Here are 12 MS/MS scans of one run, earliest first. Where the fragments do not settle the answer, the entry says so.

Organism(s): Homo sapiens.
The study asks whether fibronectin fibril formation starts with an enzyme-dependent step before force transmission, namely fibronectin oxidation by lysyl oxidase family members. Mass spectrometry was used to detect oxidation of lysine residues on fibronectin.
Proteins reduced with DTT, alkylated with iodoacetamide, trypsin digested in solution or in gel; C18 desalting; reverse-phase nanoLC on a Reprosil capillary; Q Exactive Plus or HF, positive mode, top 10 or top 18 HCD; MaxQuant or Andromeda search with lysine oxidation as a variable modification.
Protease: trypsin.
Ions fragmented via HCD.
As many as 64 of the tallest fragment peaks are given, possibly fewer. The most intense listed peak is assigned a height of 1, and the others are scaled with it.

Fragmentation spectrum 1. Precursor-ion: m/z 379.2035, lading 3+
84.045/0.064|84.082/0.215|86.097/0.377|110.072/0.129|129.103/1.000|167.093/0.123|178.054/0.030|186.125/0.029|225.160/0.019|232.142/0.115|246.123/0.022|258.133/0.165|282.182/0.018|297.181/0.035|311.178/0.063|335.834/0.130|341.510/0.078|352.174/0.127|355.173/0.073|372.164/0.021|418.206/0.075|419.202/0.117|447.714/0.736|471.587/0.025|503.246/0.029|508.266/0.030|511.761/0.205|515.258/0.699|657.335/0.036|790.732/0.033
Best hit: LKGGAH(cam)PGEGR (90%)
Chemical formula: C47H78N18O15; Precursor mass error: -0.6 ppm; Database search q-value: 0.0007; Precursor neutral mass: 1134.589 Da; Residues whose order the peaks leave open: G4-A5, G8-E9, G10-R11
Peak labels:
Imm-E-H2O	84.045
Imm-K-NH3	84.082
Imm-L/I	86.097
Imm-H	110.072
KG internal	186.125
b2-NH3	225.160
y2	232.142
y5^2	258.133
b3-NH3	282.182
b6^2	311.178
y10^3	341.510
y6^2	355.173
y4	418.206
y8^2	419.202
y9^2	447.714
y10-NH3^2	503.246
y10^2	511.761
y5	515.258

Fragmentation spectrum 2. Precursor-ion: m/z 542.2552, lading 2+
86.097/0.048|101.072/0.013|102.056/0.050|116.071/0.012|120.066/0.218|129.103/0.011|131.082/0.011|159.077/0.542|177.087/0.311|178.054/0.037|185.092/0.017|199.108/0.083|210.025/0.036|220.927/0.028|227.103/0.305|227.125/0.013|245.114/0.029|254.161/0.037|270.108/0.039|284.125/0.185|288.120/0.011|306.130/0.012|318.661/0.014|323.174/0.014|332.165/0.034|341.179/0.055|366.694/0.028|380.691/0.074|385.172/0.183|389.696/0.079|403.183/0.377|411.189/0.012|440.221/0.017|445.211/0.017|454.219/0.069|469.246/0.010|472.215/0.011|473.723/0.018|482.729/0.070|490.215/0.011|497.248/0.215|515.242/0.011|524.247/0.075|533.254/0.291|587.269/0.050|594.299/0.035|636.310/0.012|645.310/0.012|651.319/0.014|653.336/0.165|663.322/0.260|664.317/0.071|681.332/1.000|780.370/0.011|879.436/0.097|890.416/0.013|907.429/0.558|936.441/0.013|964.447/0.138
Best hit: RPGGEPSPEGT (99%)
Chemical formula: C44H70N14O18; Precursor mass error: -3.1 ppm; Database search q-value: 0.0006; Precursor neutral mass: 1082.496 Da; Peptide ends: one end was not made by the enzyme; Residues whose order the peaks leave open: R1-P2, G3-E5
Peak labels:
y1-H2O	102.056
y1	120.066
y2-H2O	159.077
y2	177.087
PS internal	185.092
EP-CO internal	199.108
EP internal	227.103
b2	254.161
GEP internal	284.125
y3-H2O	288.120
y3	306.130
b7-H2O^2	332.165
b8-H2O^2	380.691
y4-H2O	385.172
b8^2	389.696
y4	403.183
EPSP internal	411.189
b9-H2O^2	445.211
b9^2	454.219
b10-H2O^2	473.723
b10^2	482.729
y5	490.215
b5	497.248
prec-H2O^2	533.254
y6	587.269
b6	594.299
a7	653.336
b7-H2O	663.322
b7	681.332
a9	879.436
b9	907.429
b10	964.447

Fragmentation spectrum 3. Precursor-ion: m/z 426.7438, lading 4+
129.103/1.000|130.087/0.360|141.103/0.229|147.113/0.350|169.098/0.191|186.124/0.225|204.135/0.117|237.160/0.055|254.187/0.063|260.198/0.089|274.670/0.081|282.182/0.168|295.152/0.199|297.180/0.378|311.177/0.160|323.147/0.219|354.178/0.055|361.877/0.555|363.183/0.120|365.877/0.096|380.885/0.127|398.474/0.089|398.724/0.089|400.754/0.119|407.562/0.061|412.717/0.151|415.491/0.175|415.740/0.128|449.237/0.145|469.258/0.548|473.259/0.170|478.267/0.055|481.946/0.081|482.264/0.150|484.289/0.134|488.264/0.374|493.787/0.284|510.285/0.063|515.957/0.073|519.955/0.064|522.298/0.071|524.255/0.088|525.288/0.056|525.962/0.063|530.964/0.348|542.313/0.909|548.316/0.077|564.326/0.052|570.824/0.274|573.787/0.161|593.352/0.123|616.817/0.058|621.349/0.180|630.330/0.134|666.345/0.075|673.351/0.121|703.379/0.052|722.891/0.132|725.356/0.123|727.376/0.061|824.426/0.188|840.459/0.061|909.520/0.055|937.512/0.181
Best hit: unidentified
Precursor neutral mass: 1702.946 Da

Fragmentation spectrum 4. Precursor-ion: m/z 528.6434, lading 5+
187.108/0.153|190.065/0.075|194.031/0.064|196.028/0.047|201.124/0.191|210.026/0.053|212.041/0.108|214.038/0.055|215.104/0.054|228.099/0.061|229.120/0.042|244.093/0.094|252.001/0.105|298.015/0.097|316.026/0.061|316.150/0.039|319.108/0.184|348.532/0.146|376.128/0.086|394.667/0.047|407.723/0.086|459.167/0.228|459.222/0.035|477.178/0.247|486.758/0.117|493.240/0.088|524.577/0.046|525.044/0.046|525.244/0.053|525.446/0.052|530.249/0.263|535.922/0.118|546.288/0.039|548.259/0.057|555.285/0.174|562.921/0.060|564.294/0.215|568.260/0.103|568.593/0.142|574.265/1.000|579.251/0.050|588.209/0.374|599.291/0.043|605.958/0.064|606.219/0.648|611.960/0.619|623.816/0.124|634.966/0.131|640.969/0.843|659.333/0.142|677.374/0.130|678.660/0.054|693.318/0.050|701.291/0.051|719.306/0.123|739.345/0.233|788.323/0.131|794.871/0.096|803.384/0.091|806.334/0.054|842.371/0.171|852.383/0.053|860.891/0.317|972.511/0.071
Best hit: (cam)-C(cam)TGTELSLDQC(cam)AHHGTHITC(cam)KR (75%)
Precursor neutral mass: 2638.181 Da
Peak labels:
a1	190.065
LS internal	201.124
LD internal	229.120
DQ internal	244.093
SLD internal	316.150
b2	319.108
b3	376.128
y6^2	407.723
b4-H2O	459.167
b4	477.178
y8^2	486.758
y12^3	493.240
prec-H2O^5	525.044
prec-NH3^5	525.244
prec-NH3^5 isotope	525.446
y13^3	535.922
y4-H2O	546.288
y9^2	555.285
y4	564.294
y14^3	574.265
b5-H2O	588.209
b5	606.219
y15^3	611.960
y10^2	623.816
y16^3	640.969
y11^2	659.333
y5	677.374
y17^3	678.660
b6-H2O	701.291
b6	719.306
y12^2	739.345
b7-H2O	788.323
y13-NH3^2	794.871
y13^2	803.384
b7	806.334
y14-NH3^2	852.383
y14^2	860.891
y8	972.511

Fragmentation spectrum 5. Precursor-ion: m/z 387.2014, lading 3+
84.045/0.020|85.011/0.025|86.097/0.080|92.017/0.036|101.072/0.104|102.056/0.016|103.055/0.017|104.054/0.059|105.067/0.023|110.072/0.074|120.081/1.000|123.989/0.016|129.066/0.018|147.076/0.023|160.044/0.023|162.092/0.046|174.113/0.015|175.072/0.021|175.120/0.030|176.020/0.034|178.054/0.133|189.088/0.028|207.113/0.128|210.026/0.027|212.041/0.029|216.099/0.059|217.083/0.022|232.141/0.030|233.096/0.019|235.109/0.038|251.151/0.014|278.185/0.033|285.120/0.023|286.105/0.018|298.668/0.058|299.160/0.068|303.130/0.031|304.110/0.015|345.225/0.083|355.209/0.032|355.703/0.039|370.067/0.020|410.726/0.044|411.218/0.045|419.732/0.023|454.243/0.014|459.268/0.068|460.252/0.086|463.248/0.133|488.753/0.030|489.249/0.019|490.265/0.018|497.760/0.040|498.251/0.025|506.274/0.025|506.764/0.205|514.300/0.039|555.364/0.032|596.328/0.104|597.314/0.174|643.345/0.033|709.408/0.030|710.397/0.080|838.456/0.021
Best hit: FSSQIHN(deam)LGR (95%)
Chemical formula: C50H78N16O16; Precursor mass error: +3.6 ppm; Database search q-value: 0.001; Precursor neutral mass: 1158.582 Da; Residues whose order the peaks leave open: none
Peak labels:
Imm-Q-NH3	84.045
Imm-L/I	86.097
Imm-Q	101.072
Imm-H	110.072
Imm-F	120.081
SS-CO internal	147.076
SS internal	175.072
y1	175.120
a2	207.113
SQ internal	216.099
y2	232.141
b2	235.109
IH internal	251.151
SSQ-H2O internal	285.120
y5^2	299.160
SSQ internal	303.130
y3	345.225
y6^2	355.703
y7-NH3^2	411.218
y7^2	419.732
y8-H2O^2	454.243
y4	460.252
y8^2	463.248
y9-H2O^2	497.760
y9-NH3^2	498.251
y9^2	506.764
y5	597.314
y6	710.397
y7	838.456

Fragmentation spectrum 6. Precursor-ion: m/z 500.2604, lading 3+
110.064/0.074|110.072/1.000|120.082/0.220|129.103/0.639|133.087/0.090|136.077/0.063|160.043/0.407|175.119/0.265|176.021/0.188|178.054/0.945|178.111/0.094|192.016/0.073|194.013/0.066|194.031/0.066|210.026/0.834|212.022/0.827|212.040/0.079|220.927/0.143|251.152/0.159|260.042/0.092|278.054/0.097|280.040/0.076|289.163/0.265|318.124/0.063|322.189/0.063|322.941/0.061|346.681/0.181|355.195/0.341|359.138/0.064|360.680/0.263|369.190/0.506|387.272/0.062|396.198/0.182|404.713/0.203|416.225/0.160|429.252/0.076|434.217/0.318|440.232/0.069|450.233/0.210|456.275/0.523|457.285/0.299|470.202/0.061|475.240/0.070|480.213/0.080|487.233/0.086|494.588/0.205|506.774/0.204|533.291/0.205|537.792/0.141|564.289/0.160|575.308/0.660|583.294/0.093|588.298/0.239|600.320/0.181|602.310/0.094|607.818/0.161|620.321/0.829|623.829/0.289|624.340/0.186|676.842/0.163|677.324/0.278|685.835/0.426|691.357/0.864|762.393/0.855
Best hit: KWD(cam)LHAASVVC(cam)R (65%)
Precursor neutral mass: 1497.759 Da
Peak labels:
Imm-H	110.072
y1	175.119
LH internal	251.152
y2-NH3	318.124
LHA internal	322.189
WD(cam) internal	359.138
b5-NH3^2	360.680
b5^2	369.190
b6-NH3^2	396.198
b6^2	404.713
y3	434.217
b7^2	440.232
y8^2	450.233
b3-NH3	470.202
b3	487.233
prec-NH3^3	494.588
y9^2	506.774
y4	533.291
b4-NH3	583.294
b4	600.320
y5-H2O	602.310
y5	620.321
y11-H2O^2	676.842
y11-NH3^2	677.324
y11^2	685.835
y6	691.357
y7	762.393

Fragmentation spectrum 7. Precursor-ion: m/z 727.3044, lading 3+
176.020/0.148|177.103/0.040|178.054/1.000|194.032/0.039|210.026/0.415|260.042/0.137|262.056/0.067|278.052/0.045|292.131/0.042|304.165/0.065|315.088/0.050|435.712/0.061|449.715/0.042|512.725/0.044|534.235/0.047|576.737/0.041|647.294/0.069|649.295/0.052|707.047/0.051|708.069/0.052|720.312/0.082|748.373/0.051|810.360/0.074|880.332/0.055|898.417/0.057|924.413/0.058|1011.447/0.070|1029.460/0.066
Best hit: Q(-nh3)DGHLWC(cam)STTSNYEQDQK (30%)
Precursor neutral mass: 2178.891 Da
Peak labels:
b5	534.235
y5	647.294
b6	720.312
y6	810.360
b7	880.332
y7	924.413
y8	1011.447

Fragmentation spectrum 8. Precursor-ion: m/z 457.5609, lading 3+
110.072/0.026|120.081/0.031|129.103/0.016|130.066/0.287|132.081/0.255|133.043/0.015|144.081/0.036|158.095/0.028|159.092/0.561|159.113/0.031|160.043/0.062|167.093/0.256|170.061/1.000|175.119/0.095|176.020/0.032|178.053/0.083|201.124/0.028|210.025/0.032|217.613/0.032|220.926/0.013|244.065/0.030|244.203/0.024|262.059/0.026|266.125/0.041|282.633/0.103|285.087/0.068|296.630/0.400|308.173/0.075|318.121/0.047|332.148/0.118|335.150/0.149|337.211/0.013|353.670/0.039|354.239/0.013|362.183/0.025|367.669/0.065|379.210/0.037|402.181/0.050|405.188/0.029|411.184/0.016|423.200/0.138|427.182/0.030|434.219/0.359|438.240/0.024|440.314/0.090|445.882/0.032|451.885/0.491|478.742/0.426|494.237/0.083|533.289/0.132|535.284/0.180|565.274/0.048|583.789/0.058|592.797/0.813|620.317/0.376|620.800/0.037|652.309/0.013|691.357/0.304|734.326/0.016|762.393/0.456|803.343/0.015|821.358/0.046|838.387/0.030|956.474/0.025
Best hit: WDLH(cam)AASVVC(cam)R (90%)
Chemical formula: C59H91N19O17S; Precursor mass error: +3.5 ppm; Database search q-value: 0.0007; Precursor neutral mass: 1369.661 Da; Residues whose order the peaks leave open: none
Peak labels:
Imm-H	110.072
Imm-C(cam)	133.043
y1-NH3	158.095
Imm-W	159.092
y1	175.119
y3^2	217.613
H(cam)A internal	266.125
LH(cam) internal	308.173
y2-NH3	318.121
y2	335.150
LH(cam)A internal	379.210
DLH(cam) internal	423.200
y3	434.219
prec-NH3^3	451.885
y8^2	478.742
DLH(cam)A internal	494.237
y4	533.289
y9^2	535.284
y10-H2O^2	583.789
y10^2	592.797
y5	620.317
y6	691.357
y7	762.393
b7	838.387
y8	956.474

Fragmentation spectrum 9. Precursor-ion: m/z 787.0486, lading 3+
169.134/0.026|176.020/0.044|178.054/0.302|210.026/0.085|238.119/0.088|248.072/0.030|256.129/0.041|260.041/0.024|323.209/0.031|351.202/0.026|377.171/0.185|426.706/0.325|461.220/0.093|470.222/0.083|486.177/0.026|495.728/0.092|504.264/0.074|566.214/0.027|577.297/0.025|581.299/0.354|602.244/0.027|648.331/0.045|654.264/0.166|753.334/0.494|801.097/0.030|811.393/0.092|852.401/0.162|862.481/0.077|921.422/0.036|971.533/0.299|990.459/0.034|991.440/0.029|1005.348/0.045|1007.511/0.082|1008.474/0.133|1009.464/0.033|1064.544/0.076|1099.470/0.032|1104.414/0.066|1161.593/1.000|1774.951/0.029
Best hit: (cam)-C(cam)PGGGPAVVSC(cam)VPGPVYAASSGQK (35%)
Precursor neutral mass: 2358.124 Da
Peak labels:
SC(cam) internal	248.072
VPGP internal	351.202
b5	486.177
y10^2	504.264
y6	577.297
y12^2	581.299
y7	648.331
b7	654.264
b8	753.334
y8	811.393
b9	852.401
b10-H2O	921.422
y10	1007.511
y11	1064.544
b11	1099.470
y12	1161.593

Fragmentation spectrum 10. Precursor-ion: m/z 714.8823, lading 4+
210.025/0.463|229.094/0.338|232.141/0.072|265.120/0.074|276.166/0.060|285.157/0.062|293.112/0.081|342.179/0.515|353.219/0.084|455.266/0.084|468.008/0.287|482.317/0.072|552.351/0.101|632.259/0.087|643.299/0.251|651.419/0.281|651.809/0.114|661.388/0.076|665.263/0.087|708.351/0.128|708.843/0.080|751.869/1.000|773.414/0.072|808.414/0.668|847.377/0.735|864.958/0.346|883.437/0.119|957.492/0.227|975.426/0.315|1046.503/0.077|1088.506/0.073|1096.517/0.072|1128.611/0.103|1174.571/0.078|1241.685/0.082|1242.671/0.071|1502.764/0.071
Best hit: GLKPGVVYEGQLISIQQYGH(cam)QEVTR (50%) / GLKPGVVYEGQLISIQQYGHQE(cam)VTR (20%)
Precursor neutral mass: 2855.500 Da
Peak labels, assuming the first:
YE-CO internal	265.120
y2	276.166
YE internal	293.112
PGVV internal	353.219
b6	552.351
y10-NH3^2	643.299
b7	651.419
y10^2	651.809
y11^2	708.351
y12^2	751.869
y13^2	808.414
y14^2	864.958
y7	883.437
y16^2	957.492
y8	1046.503
b11	1128.611
y9	1174.571
b12	1241.685

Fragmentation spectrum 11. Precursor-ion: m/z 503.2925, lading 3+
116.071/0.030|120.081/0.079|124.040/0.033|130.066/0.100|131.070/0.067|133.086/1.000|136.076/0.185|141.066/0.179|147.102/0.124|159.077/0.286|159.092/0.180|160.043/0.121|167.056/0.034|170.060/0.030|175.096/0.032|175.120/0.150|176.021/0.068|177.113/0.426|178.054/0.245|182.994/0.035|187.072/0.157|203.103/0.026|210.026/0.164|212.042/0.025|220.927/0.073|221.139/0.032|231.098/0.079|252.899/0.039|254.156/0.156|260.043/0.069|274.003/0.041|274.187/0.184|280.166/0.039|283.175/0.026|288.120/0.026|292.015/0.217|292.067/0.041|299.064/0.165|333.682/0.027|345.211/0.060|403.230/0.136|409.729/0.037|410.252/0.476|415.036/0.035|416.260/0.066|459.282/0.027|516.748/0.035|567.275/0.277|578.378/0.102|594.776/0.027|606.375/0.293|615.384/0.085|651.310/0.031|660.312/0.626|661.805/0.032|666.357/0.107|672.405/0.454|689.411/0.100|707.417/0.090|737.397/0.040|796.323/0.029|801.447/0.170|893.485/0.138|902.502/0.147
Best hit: (carb)-RPLPVTEGLVEVR (85%)
Chemical formula: C66H114N20O20; Precursor mass error: +2.5 ppm; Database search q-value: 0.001; Precursor neutral mass: 1506.856 Da; Residues whose order the peaks leave open: R1-L3, L9-V10
Peak labels:
y1	175.120
b4^2	254.156
y2	274.187
TEG internal	288.120
b6-H2O^2	345.211
y3	403.230
b7-H2O^2	409.729
b3	410.252
a5	578.378
b5	606.375
y5	615.384
y6	672.405
b6-H2O	689.411
b6	707.417
y7	801.447
b8	893.485
y8	902.502

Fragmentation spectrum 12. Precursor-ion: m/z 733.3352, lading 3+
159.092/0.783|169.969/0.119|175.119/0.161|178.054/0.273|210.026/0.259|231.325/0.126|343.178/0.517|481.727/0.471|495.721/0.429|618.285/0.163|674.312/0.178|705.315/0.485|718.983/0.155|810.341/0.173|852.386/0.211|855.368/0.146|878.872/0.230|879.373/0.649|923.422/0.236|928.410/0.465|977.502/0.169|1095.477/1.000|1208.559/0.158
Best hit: (carb)-IWVHNC(cam)HIGDAFSEEANR (80%)
Precursor neutral mass: 2196.984 Da
Peak labels:
Imm-W	159.092
y1	175.119
b2	343.178
b7^2	495.721
y5	618.285
y6	705.315
y14^2	810.341
y7	852.386
b14^2	855.368
y15^2	878.872
y8	923.422
y16^2	928.410
y10	1095.477
y11	1208.559